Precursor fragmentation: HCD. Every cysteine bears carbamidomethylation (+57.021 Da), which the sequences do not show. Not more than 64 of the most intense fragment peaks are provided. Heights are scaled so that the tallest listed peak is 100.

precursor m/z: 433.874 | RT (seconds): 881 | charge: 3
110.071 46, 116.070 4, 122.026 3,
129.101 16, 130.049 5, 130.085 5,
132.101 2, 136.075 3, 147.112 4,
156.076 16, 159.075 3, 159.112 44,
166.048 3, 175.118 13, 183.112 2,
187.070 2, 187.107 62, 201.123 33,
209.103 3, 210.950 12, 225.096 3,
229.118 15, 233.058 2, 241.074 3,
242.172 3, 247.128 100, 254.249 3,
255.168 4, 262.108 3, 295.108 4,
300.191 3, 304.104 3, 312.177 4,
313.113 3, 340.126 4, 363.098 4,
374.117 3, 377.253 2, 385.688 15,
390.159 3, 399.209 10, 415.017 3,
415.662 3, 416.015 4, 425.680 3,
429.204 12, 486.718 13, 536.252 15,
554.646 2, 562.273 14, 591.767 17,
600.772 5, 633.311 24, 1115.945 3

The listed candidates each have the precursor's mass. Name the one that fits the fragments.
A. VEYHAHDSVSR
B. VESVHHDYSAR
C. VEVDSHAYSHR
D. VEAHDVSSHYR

C fits best. The number of matched b and y ions is 4 for A, 4 for B, 11 for C and 5 for D.

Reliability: high
Fragment ions: {"110.071": "imm H", "136.075": "imm Y", "175.118": "y1", "201.123": "a2", "209.103": "internal HA", "225.096": "internal SH", "229.118": "b2", "300.191": "a3", "312.177": "y2", "340.126": "internal DSH", "385.688": "y6²⁺", "399.209": "y3", "429.204": "y7²⁺", "486.718": "y8²⁺", "536.252": "y9²⁺", "562.273": "y4", "591.767": "y10-H2O²⁺", "600.772": "y10²⁺", "633.311": "y5"}